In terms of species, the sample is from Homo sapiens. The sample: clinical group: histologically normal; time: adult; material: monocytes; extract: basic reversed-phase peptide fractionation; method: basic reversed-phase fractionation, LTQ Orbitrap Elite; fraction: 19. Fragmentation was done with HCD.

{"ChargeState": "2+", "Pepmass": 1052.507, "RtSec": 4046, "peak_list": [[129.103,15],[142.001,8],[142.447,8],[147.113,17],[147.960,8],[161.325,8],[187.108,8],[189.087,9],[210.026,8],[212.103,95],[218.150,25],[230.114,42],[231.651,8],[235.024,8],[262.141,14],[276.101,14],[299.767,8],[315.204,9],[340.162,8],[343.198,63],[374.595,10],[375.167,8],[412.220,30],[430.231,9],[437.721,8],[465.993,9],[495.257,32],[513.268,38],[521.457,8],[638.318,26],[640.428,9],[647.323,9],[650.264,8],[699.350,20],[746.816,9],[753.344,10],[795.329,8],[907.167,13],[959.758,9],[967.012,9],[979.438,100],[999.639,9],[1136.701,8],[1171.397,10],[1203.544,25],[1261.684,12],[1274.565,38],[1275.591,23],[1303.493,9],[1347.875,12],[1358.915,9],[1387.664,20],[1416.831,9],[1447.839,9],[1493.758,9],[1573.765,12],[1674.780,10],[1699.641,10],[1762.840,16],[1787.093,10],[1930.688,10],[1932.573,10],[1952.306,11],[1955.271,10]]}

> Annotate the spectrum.
  147.113 y1 +K
  218.150 y2 +A
  638.318 y6
  753.344 y7 +D
  979.438 y9 +PE
  1203.544 y11 +SH
  1274.565 y12 +A
  1387.664 y13 +L
  1674.780 y15 +TW
  230.114 b2 +[+43.0058]-SV
  343.198 b3 +L
  430.231 b4 +S
  129.103 y1-H2O
  212.103 b2-H2O
  412.220 b4-H2O
  513.268 b5-H2O
  699.350 b6-H2O
  315.204 a3
  189.087 internal ST
  375.167 internal STW

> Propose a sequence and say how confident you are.
  [+43.0058]-SVLSTWLASHPEDFGSEAK (very strong)

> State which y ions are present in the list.
y1, y2, y6, y7, y9, y11, y12, y13 and y15.